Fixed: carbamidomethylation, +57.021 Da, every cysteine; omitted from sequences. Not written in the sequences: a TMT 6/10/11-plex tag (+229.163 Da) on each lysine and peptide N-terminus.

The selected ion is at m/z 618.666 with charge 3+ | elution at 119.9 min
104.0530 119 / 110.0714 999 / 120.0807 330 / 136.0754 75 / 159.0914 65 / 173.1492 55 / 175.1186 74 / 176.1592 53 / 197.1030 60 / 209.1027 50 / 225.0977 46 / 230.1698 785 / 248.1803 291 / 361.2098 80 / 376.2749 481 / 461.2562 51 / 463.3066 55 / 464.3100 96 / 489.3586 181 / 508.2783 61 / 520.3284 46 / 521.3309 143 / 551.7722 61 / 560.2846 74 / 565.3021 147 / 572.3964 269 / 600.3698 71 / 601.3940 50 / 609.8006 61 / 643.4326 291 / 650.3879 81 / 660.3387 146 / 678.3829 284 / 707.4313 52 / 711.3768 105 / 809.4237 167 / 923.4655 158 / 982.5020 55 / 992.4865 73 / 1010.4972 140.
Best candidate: MFGLMNSHAM(ox)LK, very strong
PTMs: oxidation on M10
Formula: C76[13C]8H138N18[15N]2O20S3
Theoretical neutral mass: 1852.9767 Da
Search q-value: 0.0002
From protein: Basement membrane-specific heparan sulfate proteoglycan core protein (Hspg2, Q05793)
Taxon: Mus musculus
Residues whose order the peaks leave open: none
Peak annotations: 376.2749 y1 | 489.3586 y2 | 707.4313 y4 | 361.2098 b1 | 508.2783 b2 | 565.3021 b3 | 678.3829 b4 | 809.4237 b5 | 923.4655 b6 | 1010.4972 b7 | 609.8006 b9 2+ | 572.3964 y3-CH4SO | 643.4326 y4-CH4SO | 992.4865 b7-H2O | 650.3879 a4 | 982.5020 a7 | 197.1030 internal SH-CO | 209.1027 internal HA | 225.0977 internal SH | 104.0530 imm(M) | 110.0714 imm(H) | 120.0807 imm(F) | 230.1698 whole tag

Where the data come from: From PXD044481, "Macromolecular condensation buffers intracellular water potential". Organism of origin: Mus musculus. Sample details: material: primary lung fibroblasts; tmt channels: control, hypoosmotic, hyperosmotic, low temperature, high temperature (duplicates) mixed in one run. Cleavage enzyme: trypsin. Fragmentation was carried out by HCD, with Q Exactive as the instrument.